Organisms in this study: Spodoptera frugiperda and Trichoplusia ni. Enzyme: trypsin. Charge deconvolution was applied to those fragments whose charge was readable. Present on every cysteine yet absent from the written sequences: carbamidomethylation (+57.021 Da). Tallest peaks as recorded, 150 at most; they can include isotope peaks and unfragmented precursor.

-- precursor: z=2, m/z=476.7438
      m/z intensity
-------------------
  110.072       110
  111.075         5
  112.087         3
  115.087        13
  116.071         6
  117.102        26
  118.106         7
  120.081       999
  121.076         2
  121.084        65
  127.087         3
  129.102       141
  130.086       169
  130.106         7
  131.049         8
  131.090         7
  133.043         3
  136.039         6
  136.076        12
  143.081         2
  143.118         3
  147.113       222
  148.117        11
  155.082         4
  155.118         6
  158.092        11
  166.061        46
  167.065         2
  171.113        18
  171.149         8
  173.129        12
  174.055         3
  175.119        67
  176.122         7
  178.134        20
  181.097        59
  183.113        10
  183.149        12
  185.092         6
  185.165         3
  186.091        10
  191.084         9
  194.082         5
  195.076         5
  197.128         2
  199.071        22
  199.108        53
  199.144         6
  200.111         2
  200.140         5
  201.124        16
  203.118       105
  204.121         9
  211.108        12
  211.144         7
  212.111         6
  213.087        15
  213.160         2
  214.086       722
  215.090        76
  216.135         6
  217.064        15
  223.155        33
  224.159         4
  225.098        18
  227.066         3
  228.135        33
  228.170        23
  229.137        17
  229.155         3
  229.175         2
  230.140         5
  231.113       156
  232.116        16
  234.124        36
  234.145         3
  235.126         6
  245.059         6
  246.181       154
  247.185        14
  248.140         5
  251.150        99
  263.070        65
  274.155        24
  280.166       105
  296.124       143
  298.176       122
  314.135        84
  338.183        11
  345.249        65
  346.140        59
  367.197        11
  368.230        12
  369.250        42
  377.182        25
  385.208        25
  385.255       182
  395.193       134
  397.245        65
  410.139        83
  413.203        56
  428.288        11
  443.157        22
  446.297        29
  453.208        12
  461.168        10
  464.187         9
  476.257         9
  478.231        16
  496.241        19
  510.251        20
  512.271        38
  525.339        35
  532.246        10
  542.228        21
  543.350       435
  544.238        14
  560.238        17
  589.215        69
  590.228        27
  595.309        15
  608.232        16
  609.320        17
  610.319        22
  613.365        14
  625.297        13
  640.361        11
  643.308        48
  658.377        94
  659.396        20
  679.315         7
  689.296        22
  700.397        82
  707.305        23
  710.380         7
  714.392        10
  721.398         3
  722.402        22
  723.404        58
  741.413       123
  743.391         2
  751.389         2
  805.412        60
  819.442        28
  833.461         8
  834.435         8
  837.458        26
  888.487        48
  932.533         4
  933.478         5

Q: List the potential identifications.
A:
  FM[Oxidation]DPTVVK | 0.99

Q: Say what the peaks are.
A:
Imm-F 120.081
Imm-F 13C 121.084
y1-H2O 129.102
y1-NH3 130.086
y1-H2O 13C 130.106
y1-NH3 13C 131.090
y1 147.113
y1 13C 148.117
y2-H2O 228.170
y2-NH3 229.155
y2-H2O 13C 229.175
b2-CH4SO 231.113
b2-CH4SO 13C 232.116
y2 246.181
y2 13C 247.185
internal PTV-H2O 280.166
internal DPT-H2O 296.124
internal PTV 298.176
internal DPT 314.135
y3 345.249
b3-CH4SO 346.140
internal PTVV 397.245
b3 410.139
internal DPTV 413.203
y4-H2O 428.288
y4 446.297
internal M[Oxidation]DPT 461.168
y5-H2O 525.339
y5 543.350
b5-CH4SO 544.238
b5-H2O 590.228
b5 608.232
y6-H2O 640.361
b6-CH4SO 643.308
y6 658.377
a6 679.315
b6-H2O 689.296
b6 707.305
y7-CH4SO 741.413
y7 805.412

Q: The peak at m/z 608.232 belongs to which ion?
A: Assignment for m/z 608.232: b5, i.e. the first 5 residues (FMDPT), charge 1+.

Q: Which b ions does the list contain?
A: b3, b5 and b6.

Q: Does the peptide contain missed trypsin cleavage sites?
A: No missed sites.

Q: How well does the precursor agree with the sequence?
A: Since the calculated m/z is 476.7441, the error works out to -0.5 ppm.